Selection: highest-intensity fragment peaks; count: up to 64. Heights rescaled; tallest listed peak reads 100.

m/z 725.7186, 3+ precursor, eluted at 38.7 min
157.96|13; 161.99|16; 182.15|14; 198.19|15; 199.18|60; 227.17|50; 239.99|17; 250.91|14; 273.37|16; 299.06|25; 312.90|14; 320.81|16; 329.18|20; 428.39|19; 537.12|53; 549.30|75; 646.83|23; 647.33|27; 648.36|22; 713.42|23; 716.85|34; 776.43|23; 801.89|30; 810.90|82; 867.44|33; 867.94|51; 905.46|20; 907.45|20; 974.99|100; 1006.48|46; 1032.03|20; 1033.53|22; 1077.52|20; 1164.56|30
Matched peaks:
y5 549.30
y6 648.36
y7 776.43
y8 905.46
y9 1033.53
y10 1164.56
y11++ 646.83
y14++ 810.90
y15++ 867.44
y17++ 974.99
b2 227.17
y14-H2O++ 801.89
a2 199.18
internal-LSQ 329.18
y11++ 13C 647.33
y15++ 13C 867.94
Proposed peptide: LLSQLEQAKMQEQVSSSLR (firm, 99%)
Formula: C91H159N27O32S; Theoretical neutral mass: 2174.1365 Da; Mass error: -1.2 ppm; Backbone bonds with an ion: 10 of 18; Precursor neutral mass: 2174.134 Da; Residues whose order the peaks leave open: S3-Q4, E6-A8, S15-R19

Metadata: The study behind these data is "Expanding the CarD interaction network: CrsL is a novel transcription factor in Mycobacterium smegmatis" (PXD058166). The biological source of the sample is Mycolicibacterium smegmatis. The sample: material: cells; genotype: ApeB-FLAG; treatment: anhydrotetracycline induction; dose: 10 ng/mL anhydrotetracycline; time: stationary phase (24 h); medium: Middlebrook 7H9 with 0.2% glycerol and 0.05% Tween 80; extract: anti-FLAG immunoprecipitation eluate. Proteins were digested with trypsin. Note that the data were acquired on Orbitrap Fusion Lumos with HCD fragmentation.